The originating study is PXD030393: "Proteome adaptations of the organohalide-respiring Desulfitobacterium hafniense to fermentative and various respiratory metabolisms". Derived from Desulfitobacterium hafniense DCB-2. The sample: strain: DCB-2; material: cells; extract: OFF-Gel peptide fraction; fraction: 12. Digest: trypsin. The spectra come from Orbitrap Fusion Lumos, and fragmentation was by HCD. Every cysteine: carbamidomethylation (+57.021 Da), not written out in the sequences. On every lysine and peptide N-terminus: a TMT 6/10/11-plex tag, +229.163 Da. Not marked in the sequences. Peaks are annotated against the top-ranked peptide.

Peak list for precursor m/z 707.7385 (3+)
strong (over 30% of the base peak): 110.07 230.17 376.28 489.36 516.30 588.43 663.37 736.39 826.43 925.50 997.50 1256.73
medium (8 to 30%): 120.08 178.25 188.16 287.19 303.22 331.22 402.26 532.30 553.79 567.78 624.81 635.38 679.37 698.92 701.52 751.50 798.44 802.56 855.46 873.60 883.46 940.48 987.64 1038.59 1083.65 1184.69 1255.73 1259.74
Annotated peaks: 230.17 -> cleaved tag; 376.28 -> y1; 489.36 -> y2; 997.50 -> b8; 588.43 -> y3; 110.07 -> imm(H); 736.39 -> b5; 940.48 -> b7; 624.81 -> b10^2+; 883.46 -> b6; 532.30 -> b3; 679.37 -> b4; 701.52 -> y4; 567.78 -> b9^2+; 802.56 -> y5; 120.08 -> imm(F); 873.60 -> y6; 855.46 -> a6; 987.64 -> y7
Rank 1: SNTFGFGGHNATIVLK (prob. 99%)
PTMs: only the fixed ones; Mass error: +7.2 ppm; Explained intensity: 62%; Backbone bonds with an ion: 13 of 15; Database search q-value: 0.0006; Organism: Desulfitobacterium hafniense; Neutral mass: 2120.194 Da; Cleavage: one end was not made by the enzyme